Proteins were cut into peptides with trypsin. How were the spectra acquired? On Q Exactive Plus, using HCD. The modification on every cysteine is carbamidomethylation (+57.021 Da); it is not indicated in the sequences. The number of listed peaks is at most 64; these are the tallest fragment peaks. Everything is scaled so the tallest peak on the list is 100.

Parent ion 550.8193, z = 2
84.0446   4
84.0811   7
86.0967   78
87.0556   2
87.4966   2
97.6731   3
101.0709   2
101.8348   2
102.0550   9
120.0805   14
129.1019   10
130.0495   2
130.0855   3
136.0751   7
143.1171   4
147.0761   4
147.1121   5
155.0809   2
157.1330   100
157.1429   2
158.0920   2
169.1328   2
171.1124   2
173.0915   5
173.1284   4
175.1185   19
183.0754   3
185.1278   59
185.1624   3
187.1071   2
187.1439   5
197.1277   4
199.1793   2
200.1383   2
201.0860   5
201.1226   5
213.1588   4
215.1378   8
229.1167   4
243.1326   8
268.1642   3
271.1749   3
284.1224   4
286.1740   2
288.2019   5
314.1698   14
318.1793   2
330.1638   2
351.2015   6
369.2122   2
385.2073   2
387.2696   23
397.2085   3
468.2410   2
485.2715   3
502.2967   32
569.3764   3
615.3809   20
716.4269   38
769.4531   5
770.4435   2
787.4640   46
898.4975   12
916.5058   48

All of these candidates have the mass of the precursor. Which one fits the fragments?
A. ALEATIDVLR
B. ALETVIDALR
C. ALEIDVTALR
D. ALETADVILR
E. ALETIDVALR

A; ALEATIDVLR. Tally of matched b and y ions: 11 for A, 6 for B, 6 for C, 7 for D and 6 for E.

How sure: 0.99
Peak identities: {"84.0446": "imm E-H2O", "86.0967": "imm L/I", "102.0550": "imm E", "155.0809": "internal AT-H2O", "157.1330": "a2", "158.0920": "y1-NH3", "173.0915": "internal AT", "175.1185": "y1", "183.0754": "internal EA-H2O", "185.1278": "b2", "185.1624": "internal VL-CO", "187.1439": "internal TI-CO", "197.1277": "internal TI-H2O", "201.0860": "internal EA", "201.1226": "internal ID-CO", "213.1588": "internal VL", "215.1378": "internal TI", "229.1167": "internal ID", "243.1326": "internal LE", "271.1749": "y2-NH3", "286.1740": "a3", "288.2019": "y2", "314.1698": "b3", "330.1638": "internal TID", "385.2073": "b4", "387.2696": "y3", "468.2410": "b5-H2O", "485.2715": "y4-NH3", "502.2967": "y4", "615.3809": "y5", "716.4269": "y6", "769.4531": "y7-H2O", "770.4435": "y7-NH3", "787.4640": "y7", "898.4975": "y8-H2O", "916.5058": "y8"}